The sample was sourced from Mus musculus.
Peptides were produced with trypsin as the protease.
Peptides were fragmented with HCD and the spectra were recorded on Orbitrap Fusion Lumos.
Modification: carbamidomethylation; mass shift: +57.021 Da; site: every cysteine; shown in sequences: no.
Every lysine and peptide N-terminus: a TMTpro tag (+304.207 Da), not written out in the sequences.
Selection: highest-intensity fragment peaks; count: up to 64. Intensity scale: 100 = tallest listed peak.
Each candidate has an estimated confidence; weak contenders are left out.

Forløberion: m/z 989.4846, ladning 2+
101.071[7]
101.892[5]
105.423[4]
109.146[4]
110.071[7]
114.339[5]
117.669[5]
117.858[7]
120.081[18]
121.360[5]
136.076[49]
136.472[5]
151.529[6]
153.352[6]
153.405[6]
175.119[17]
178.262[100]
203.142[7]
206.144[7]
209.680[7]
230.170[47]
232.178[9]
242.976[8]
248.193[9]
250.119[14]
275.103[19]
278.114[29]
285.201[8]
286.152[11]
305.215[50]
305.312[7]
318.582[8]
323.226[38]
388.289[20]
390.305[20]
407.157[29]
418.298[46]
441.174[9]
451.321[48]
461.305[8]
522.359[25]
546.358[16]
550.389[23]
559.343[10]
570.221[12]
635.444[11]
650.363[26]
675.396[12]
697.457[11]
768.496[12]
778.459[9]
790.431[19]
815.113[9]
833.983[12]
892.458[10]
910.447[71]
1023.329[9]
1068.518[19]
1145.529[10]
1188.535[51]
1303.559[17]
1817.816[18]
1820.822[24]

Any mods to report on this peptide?
No, there is none to report.

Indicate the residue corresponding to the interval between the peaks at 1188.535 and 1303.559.
Observed 115.024, residue mass 115.027, matched to aspartate (D).

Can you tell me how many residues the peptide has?
13 residues.

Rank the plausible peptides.
- LQEDYDMESLFQR 99%

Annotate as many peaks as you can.
175.119 [y_1+]; 650.363 [y_5+]; 910.447 [y_7+]; 1188.535 [y_9+]; 1303.559 [y_10+]; 418.298 [b_1+]; 546.358 [b_2+]; 675.396 [b_3+]; 790.431 [b_4+]; 1068.518 [b_6+]; 286.152 [y_2-NH3+]; 390.305 [a_1+]; 101.071 [imm(Q)]; 120.081 [imm(F)]; 136.076 [imm(Y)]; 305.215 [cleaved tag]

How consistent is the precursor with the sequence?
That is an error of +3.6 ppm, since the calculated m/z is 989.4810.

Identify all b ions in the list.
b1, b2, b3, b4 and b6.

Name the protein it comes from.
Leukocyte elastase inhibitor (Serpinb9, O08797), residues 274 to 286.